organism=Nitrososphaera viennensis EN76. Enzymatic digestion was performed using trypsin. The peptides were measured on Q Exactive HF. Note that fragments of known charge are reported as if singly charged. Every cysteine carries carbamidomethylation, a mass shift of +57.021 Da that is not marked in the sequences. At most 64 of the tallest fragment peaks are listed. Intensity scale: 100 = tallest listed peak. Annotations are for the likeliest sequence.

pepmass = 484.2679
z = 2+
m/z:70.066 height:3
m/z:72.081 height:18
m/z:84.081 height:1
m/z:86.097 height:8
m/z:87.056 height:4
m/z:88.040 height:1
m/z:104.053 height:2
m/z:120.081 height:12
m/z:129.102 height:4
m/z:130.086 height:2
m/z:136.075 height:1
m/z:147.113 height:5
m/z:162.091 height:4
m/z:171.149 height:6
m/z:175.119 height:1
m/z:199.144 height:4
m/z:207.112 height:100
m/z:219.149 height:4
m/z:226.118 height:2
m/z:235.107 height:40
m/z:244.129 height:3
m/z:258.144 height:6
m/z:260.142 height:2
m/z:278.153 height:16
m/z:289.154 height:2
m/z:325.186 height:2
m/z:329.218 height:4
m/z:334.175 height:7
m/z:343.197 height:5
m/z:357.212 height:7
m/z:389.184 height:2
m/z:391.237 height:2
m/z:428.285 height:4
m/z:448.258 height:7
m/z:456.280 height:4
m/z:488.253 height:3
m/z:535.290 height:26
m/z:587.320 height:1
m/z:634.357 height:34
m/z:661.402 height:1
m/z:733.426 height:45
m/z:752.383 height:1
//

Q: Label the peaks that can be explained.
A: 147.113 = y1 +K, 278.153 = y2 +M, 391.237 = y3 +I, 448.258 = y4 +G, 535.290 = y5 +S, 634.357 = y6 +V, 733.426 = y7 +V, 235.107 = b2 +SF, 334.175 = b3 +V, 129.102 = y1-H2O, 130.086 = y1-NH3, 260.142 = y2-H2O, 207.112 = a2, 171.149 = internal-VV-CO, 199.144 = internal-VV, 226.118 = internal-VSG-H2O, 244.129 = internal-VSG, 258.144 = internal-SGI, 343.197 = internal-VVSG, 357.212 = internal-VSGI, 389.184 = internal-SGIM, 72.081 = imm(V), 84.081 = imm(K-NH3), 86.097 = imm(L/I), 104.053 = imm(M), 120.081 = imm(F)

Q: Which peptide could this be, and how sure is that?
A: SFVVSGIMK, almost certain, 99%